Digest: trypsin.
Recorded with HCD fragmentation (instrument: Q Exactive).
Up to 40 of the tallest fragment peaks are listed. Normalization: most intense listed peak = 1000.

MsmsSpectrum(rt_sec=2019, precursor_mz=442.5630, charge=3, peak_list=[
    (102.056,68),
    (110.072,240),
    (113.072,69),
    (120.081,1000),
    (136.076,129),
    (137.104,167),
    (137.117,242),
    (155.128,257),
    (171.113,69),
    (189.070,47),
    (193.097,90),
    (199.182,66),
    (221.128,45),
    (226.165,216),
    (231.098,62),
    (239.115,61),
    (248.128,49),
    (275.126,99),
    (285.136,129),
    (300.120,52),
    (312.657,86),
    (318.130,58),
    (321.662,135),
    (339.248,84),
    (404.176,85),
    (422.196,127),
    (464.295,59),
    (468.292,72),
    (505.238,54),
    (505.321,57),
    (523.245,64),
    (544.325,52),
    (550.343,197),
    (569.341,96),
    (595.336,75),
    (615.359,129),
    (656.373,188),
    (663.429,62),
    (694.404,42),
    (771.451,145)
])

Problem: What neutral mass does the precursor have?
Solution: Result 1324.667 Da; calc: (m/z − 1.00728) × 3.

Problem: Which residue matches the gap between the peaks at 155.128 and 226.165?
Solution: Taking the difference yields 71.037, in agreement with alanine (A), residue mass 71.037.

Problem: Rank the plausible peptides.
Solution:
1. FHHTFSTEIAK(+8) (99%)

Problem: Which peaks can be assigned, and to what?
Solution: 102.056 is E immonium, 110.072 is H immonium, 120.081 is F immonium, 137.117 is y1-H2O+, 155.128 is y1+, 226.165 is y2+, 231.098 is internal TE, 239.115 is internal HT, 275.126 is internal HH, 285.136 is b2+, 300.120 is internal STE-H2O, 318.130 is internal STE, 339.248 is y3+, 422.196 is b3+, 468.292 is y4+, 523.245 is b4+, 569.341 is y5+, 656.373 is y6+

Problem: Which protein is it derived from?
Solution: Protein disulfide-isomerase A4 (PDIA4, P13667), residues 336 to 346.

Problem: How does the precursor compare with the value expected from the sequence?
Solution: We calculate m/z 442.5625, so the error is +1.2 ppm.

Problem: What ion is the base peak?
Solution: Peak at m/z 120.081, assigned F immonium: the immonium ion of phenylalanine.